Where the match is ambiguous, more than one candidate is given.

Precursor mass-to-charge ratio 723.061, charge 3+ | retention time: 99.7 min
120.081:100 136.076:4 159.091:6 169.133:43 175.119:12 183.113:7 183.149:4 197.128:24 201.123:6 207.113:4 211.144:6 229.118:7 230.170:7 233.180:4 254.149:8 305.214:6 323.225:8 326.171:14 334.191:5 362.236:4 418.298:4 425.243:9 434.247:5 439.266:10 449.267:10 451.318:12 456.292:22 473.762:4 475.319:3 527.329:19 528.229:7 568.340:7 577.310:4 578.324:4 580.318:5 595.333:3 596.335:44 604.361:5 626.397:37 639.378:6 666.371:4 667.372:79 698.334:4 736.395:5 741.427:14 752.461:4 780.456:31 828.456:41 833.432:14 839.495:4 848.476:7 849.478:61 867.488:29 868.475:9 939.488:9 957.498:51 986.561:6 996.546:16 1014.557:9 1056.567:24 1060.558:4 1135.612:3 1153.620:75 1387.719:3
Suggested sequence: (tmtpro)-GSFALSFPVESDVAPIAR (high)
Mods: a TMTpro tag on the N-terminus; Molecular formula: C93[13C]7H156N22[15N]2O29; Cleavages seen: 15 of 17; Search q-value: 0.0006; Protein: Pregnancy zone protein (PZP, P20742); Organism: Homo sapiens; Measured neutral mass: 2166.161 Da; Residues the ladder does not order: P15-A17
Matched peaks: 120.081 [Imm-F]; 169.133 [int(PV-CO)]; 175.119 [y1+]; 183.113 [int(LS-H2O)]; 183.149 [int(PI-CO)]; 197.128 [int(PV)]; 201.123 [int(LS)]; 211.144 [int(PI)]; 229.118 [int(VE)]; 305.214 [tag ion]; 326.171 [int(PVE)]; 362.236 [b1+]; 439.266 [y4-NH3+]; 449.267 [b2+]; 456.292 [y4+]; 527.329 [y5+]; 528.229 [int(PVESD)]; 568.340 [a3+]; 577.310 [y11++]; 578.324 [b3-H2O+]; 596.335 [b3+]; 626.397 [y6+]; 639.378 [a4+]; 667.372 [b4+]; 741.427 [y7+]; 752.461 [a5+]; 780.456 [b5+]; 828.456 [y8+]; 839.495 [a6+]; 849.478 [b6-H2O+]; 867.488 [b6+]; 939.488 [y9-H2O+]; 957.498 [y9+]; 986.561 [a7+]; 996.546 [b7-H2O+]; 1014.557 [b7+]; 1056.567 [y10+]; 1135.612 [y11-H2O+]; 1153.620 [y11+]; 1387.719 [y13+]

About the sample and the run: Sampled organism(s): Homo sapiens. Peptides were produced with trypsin as the protease. Note that the data were acquired on Orbitrap Exploris 480 with HCD fragmentation.